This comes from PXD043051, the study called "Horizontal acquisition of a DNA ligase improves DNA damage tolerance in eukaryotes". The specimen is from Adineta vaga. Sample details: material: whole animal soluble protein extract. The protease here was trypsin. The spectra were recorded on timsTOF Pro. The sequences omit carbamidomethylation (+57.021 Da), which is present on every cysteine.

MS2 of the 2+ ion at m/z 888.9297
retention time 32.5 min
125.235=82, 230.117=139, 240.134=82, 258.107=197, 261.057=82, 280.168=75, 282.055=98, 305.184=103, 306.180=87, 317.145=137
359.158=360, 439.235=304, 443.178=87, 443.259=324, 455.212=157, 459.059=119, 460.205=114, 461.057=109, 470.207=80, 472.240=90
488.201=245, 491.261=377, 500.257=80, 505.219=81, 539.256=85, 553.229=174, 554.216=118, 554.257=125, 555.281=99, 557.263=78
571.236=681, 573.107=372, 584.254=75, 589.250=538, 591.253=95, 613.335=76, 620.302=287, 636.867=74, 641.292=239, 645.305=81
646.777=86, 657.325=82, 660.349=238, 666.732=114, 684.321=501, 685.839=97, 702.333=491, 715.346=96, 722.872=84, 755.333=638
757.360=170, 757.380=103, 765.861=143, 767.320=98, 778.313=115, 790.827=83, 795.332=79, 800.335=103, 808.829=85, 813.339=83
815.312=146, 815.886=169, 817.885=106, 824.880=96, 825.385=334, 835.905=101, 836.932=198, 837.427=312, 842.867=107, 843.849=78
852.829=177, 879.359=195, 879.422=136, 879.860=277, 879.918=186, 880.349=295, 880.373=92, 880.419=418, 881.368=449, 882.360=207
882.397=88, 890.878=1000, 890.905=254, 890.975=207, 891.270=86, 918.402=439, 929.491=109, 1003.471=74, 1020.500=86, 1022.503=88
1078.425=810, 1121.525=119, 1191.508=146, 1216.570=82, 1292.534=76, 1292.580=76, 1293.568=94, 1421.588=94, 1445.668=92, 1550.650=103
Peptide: KGFNNVCSIHEWTGK
Chance of being right: 0.90
Calculated monoisotopic mass: 1775.8413 Da
Precursor error: +2.0 ppm
Bonds covered: 8 of 14
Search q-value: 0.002
Precursor neutral mass: 1775.845 Da
Marked peaks: 305.184 = y3, 491.261 = y4, 620.302 = y5, 660.349 = b6, 757.360 = y6, 815.886 = b14^2, 824.880 = y14^2, 879.918 = precursor-18^2, 880.419 = precursor-17^2, 1003.471 = b9-17, 1020.500 = b9, 1216.570 = y10